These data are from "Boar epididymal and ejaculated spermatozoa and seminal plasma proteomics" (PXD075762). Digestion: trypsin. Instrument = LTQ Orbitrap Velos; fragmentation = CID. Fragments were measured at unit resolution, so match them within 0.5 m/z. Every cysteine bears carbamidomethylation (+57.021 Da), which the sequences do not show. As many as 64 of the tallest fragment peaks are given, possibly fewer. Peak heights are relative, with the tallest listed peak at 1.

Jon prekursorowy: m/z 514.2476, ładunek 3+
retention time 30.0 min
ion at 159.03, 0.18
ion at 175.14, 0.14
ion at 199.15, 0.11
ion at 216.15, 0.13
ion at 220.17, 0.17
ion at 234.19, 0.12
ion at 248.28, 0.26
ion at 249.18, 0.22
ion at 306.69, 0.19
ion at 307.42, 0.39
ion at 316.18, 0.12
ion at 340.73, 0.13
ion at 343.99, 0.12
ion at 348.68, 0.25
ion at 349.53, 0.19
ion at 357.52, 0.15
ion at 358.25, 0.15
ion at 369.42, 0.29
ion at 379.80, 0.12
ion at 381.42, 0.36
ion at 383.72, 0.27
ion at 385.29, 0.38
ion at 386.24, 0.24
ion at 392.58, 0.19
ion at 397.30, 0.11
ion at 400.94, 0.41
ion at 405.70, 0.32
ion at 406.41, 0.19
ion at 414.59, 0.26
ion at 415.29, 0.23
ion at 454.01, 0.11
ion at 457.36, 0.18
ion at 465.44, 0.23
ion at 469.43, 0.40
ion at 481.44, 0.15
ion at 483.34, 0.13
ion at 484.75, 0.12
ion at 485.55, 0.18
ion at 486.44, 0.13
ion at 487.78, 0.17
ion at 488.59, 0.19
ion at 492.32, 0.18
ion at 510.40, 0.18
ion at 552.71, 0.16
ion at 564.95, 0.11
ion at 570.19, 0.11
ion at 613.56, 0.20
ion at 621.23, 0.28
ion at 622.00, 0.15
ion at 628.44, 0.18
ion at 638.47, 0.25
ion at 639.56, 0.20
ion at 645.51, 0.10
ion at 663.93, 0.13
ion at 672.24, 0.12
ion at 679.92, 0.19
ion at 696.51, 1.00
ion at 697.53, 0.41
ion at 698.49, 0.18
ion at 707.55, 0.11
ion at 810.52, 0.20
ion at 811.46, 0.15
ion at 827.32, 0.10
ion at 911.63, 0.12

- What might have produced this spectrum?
  QHHLNTNWEFSK
Certainty: very strong, 99%

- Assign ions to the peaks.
  y5 at 696.51; y5 M+1 at 697.53; b3-H2O at 385.29; y3 at 381.42; y6++ at 405.70; b2-H2O at 248.28; y10++ at 638.47; y6 at 810.52; y4 at 510.40; Imm-W at 159.03; y7 at 911.63; y2 at 234.19; y9++ at 570.19

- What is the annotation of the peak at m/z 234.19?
  Ion: y2. m/z: 234.19. Corresponds to the last 2 residues (SK), charge 1+.

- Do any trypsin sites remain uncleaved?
  No site was missed.

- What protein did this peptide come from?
  Epididymal protein 3B (E3, Q8MI70), residues 36 to 47.